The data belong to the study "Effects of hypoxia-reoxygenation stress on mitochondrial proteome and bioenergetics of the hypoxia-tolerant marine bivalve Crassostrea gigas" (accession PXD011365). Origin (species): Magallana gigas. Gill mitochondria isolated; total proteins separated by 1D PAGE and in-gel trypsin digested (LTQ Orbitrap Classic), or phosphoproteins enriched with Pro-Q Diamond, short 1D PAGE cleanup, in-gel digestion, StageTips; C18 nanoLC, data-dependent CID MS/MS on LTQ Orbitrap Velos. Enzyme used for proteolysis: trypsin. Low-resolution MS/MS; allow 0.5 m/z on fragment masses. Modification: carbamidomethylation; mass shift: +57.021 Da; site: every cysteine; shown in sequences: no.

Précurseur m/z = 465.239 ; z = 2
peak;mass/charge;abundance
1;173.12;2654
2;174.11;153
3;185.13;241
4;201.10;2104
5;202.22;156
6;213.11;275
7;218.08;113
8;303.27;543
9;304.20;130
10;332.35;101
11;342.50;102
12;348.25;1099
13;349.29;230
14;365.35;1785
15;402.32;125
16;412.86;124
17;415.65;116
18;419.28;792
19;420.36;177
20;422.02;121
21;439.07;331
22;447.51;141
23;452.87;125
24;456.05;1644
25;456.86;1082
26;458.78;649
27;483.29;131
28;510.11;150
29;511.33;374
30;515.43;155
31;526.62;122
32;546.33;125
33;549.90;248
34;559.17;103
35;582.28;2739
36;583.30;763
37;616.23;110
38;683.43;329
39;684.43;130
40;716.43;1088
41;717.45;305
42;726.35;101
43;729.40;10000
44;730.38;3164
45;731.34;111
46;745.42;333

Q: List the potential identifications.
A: SLFYSQGK
Confidence in the match: almost certain
Alternative assignments: n/a

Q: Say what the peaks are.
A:
a2	173.12
b2	201.10
b3	348.25
y6++	365.35
y4	419.28
y4 iso1	420.36
p-H2O++	456.05
b4	511.33
y5	582.28
y5 iso1	583.30
y6	729.40
y6 iso1	730.38